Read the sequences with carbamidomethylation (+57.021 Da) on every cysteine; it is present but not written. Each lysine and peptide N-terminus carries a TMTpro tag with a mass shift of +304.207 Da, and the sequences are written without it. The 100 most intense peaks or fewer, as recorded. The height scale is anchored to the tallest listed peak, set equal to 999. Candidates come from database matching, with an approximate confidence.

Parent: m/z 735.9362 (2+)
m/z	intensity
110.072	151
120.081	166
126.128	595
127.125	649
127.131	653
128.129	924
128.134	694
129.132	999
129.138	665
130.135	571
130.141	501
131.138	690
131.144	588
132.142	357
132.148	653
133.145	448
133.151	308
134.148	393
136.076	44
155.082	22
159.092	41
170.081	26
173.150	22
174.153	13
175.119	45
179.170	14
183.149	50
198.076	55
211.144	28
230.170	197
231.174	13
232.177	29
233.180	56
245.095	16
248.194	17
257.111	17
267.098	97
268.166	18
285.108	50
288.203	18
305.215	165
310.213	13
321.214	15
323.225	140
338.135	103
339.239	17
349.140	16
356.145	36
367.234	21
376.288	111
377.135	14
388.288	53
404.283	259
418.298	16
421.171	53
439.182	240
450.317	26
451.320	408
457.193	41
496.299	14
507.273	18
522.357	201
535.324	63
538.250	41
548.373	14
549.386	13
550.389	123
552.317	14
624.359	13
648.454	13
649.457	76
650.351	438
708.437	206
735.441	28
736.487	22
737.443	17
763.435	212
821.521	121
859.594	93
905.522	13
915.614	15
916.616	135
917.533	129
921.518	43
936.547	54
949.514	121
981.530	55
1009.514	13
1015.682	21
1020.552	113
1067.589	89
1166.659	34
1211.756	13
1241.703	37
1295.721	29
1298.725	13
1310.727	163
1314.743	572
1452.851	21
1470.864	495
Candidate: VMDIWAK
Match probability: 0.99
Not ruled out: none found
Modifications: only the fixed ones; Chemical formula: C56[13C]14H113N11[15N]4O16S; Theoretical neutral mass: 1469.8562 Da; Precursor error: +1.2 ppm; Share of listed intensity explained: 78%; Bonds covered: 6 of 6; Measured neutral mass: 1469.858 Da
Assigned peaks: 129.132 is tag reporter | 128.129 is tag reporter | 128.134 is tag reporter | 131.138 is tag reporter | 129.138 is tag reporter | 127.131 is tag reporter | 132.148 is tag reporter | 127.125 is tag reporter | 126.128 is tag reporter | 131.144 is tag reporter | 130.135 is tag reporter | 130.141 is tag reporter | 1470.864 is precursor | 133.145 is tag reporter | 650.351 is b3 | 451.320 is y1 | 134.148 is tag reporter | 132.142 is tag reporter | 133.151 is tag reporter | 404.283 is b1 | 763.435 is b4 | 708.437 is y3 | 522.357 is y2 | 305.215 is tag ion | 949.514 is b5 | 821.521 is y4 | 1020.552 is b6 | 376.288 is a1 | 1067.589 is y6 | 535.324 is b2 | 936.547 is y5 | 921.518 is a5 | 159.092 is immonium W | 735.441 is a4

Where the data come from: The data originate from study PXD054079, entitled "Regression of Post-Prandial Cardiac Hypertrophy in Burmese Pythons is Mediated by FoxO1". Sample species: Python bivittatus. Digest: trypsin. Recorded on Q Exactive HF-X. Where isotope peaks gave a fragment's charge, it was converted to its singly charged m/z.